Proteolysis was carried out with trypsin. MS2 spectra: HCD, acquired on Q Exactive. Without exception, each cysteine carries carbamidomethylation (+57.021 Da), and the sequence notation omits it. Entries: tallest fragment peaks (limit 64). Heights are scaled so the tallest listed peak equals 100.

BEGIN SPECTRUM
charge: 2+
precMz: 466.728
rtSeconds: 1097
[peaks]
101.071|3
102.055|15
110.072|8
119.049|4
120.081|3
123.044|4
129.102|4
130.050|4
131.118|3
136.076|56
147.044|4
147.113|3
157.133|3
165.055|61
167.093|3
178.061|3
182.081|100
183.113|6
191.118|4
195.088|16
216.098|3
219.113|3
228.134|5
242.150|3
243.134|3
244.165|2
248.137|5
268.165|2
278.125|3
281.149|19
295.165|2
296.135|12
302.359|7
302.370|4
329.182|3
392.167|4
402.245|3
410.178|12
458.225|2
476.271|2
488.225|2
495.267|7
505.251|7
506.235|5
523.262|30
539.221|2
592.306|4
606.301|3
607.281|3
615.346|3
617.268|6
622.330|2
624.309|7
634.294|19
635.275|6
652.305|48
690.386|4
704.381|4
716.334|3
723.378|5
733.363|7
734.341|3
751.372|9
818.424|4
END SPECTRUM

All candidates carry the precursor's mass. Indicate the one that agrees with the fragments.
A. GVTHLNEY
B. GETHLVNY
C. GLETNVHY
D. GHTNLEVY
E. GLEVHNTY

Chosen: D (GHTNLEVY). Matches among the b and y ions: 3 for A, 2 for B, 2 for C, 8 for D and 2 for E.

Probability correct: 99%
Matched peaks: y1 at 182.081 | y2 at 281.149 | b2 at 195.088 | b3 at 296.135 | b4 at 410.178 | b5 at 523.262 | b6 at 652.305 | b7 at 751.372 | b3-H2O at 278.125 | b4-H2O at 392.167 | b5-H2O at 505.251 | b5-NH3 at 506.235 | b6-H2O at 634.294 | b6-NH3 at 635.275 | b7-H2O at 733.363 | b7-NH3 at 734.341 | a2 at 167.093 | a5 at 495.267 | a6 at 624.309 | a7 at 723.378 | int TN at 216.098 | int NL at 228.134 | int LE at 243.134 | int TNL at 329.182 | int TNLE at 458.225 | E immonium at 102.055 | H immonium at 110.072 | Y immonium at 136.076